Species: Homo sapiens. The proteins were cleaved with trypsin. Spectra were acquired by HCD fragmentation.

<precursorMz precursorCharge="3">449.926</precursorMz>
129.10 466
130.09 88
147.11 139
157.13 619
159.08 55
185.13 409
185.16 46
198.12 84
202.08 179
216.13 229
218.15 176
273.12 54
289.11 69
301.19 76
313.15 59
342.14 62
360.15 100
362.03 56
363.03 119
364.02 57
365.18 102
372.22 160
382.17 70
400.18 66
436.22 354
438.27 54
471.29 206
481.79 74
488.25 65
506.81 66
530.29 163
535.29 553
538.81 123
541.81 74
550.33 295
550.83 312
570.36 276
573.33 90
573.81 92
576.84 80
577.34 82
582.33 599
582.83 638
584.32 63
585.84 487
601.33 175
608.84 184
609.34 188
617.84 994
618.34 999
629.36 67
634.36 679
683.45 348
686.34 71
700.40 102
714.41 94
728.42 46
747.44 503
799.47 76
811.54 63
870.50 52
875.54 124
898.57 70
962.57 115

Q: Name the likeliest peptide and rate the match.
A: IASNSKIVVAM(+15.99)AK
P(correct): 0.99

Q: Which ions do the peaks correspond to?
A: 129.10 is y1-H2O, 130.09 is y1-NH3, 147.11 is y1, 157.13 is a2, 159.08 is AS internal, 185.13 is b2, 198.12 is SK-H2O internal, 202.08 is SN internal, 216.13 is SK internal, 218.15 is y2, 273.12 is ASN internal, 289.11 is SNS internal, 301.19 is y3-CH4SO, 360.15 is ASNS internal, 365.18 is y3, 372.22 is y4-CH4SO, 436.22 is y4, 438.27 is y8^2, 471.29 is y5-CH4SO, 481.79 is y9^2, 506.81 is y10-CH4SO^2, 530.29 is y10-NH3^2, 535.29 is y5, 538.81 is y10^2, 550.33 is y11-CH4SO^2, 550.83 is y11-CH4SO^2+i, 570.36 is y6-CH4SO, 573.81 is y11-NH3^2, 582.33 is y11^2, 582.83 is y11^2+i, 585.84 is y12-CH4SO^2, 601.33 is b6, 608.84 is y12-H2O^2, 609.34 is y12-NH3^2, 617.84 is y12^2, 618.34 is y12^2+i, 634.36 is y6, 683.45 is y7-CH4SO, 714.41 is b7, 747.44 is y7, 811.54 is y8-CH4SO, 875.54 is y8, 898.57 is y9-CH4SO, 962.57 is y9

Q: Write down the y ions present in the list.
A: y1, y2, y3, y4, y5, y6, y7, y8, y9, y10, y11 and y12.

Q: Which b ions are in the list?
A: b2, b6 and b7.